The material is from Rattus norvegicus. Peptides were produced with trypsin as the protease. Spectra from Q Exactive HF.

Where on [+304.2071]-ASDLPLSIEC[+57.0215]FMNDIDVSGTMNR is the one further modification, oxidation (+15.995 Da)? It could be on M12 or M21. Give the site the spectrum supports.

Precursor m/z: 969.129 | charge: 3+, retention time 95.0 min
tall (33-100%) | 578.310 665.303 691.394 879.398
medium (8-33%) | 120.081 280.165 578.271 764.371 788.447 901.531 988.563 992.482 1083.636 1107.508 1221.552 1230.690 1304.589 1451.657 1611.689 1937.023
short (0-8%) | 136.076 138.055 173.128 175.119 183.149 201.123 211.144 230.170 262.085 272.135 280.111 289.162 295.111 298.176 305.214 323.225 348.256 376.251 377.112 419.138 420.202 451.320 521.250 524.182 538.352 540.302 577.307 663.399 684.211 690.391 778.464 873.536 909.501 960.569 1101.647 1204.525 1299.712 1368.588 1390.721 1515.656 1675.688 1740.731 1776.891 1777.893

The observation of y6 at 665.303, y7 at 764.371 and y8 at 879.398 is consistent with M12 and inconsistent with M21. M12 is the modified position, so the peptide reads [+304.2071]-ASDLPLSIEC[+57.0215]FM[+15.9949]NDIDVSGTMNR.

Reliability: 0.99
Marked peaks: y1 175.12, y2 289.16, y3 420.20, y4 521.25, y5 578.27, y6 665.30, y7 764.37, y8 879.40, y9 992.48, y10 1107.51, y11 1221.55, y12 1368.59, y13 1515.66, y14 1675.69, b1 376.25, b3 578.31, b4 691.39, b5 788.45, b6 901.53, b7 988.56, b8 1101.65, b9 1230.69, b10 1390.72, y2-17 272.14, y11-17 1204.53, y12-64 1304.59, y13-64 1451.66, y14-64 1611.69, y15-64 1740.73, b8-18 1083.64, a1 348.26, a4 663.40, a6 873.54, a7 960.57, int. LS-28 173.13, int. LP-28 183.15, int. LS 201.12, int. LP 211.14, int. M[+15.9949]N 262.09, int. PLS-18 280.17, int. FM[+15.9949] 295.11, int. PLS 298.18, int. M[+15.9949]ND 377.11, int. FM[+15.9949]ND 524.18, int. PLSIE 540.30, F immonium 120.08, intact tag 305.21